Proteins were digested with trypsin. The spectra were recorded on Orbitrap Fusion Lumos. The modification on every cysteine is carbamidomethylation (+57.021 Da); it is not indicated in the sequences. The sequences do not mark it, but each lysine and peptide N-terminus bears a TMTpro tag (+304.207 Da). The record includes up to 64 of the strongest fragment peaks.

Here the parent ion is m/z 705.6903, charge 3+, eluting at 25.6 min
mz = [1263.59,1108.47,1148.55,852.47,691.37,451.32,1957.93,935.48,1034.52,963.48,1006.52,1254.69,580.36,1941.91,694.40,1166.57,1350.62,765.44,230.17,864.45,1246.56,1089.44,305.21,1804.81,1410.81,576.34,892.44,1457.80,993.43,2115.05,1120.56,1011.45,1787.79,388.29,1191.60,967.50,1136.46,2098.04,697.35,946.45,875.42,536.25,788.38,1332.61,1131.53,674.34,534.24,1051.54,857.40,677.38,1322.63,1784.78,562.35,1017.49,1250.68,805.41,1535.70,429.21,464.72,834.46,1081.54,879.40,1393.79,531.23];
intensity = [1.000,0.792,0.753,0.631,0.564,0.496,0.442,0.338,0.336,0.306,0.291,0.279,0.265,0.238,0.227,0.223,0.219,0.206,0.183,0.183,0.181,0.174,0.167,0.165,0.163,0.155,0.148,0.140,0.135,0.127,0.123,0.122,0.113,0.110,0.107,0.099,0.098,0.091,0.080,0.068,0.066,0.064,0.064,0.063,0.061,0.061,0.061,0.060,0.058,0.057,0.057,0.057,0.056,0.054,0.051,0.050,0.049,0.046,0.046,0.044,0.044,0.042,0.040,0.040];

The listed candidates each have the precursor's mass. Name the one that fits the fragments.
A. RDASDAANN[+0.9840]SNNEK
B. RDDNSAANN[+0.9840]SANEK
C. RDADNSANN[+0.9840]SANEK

Choice B, RDDNSAANN[+0.9840]SANEK. Matching b and y ions: 5 for A, 17 for B and 14 for C.

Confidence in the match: firm
Fragment annotation: 1263.59 b9; 1148.55 b8; 852.47 y5; 691.37 b3; 451.32 y1; 935.48 a6; 1034.52 b7; 963.48 b6; 1006.52 a7; 580.36 y2; 694.40 y3; 1350.62 b10; 765.44 y4; 864.45 a5; 1246.56 b9-NH3; 305.21 whole tag; 576.34 b2; 892.44 b5; 2115.05 prec; 1120.56 a8; 967.50 y6; 946.45 b6-NH3; 875.42 b5-NH3; 788.38 b4-NH3; 1332.61 b10-H2O; 1131.53 b8-NH3; 674.34 b3-NH3; 677.38 y3-NH3; 1322.63 a10; 562.35 y2-H2O; 1017.49 b7-NH3; 805.41 b4; 1535.70 b12; 834.46 y5-H2O; 1081.54 y7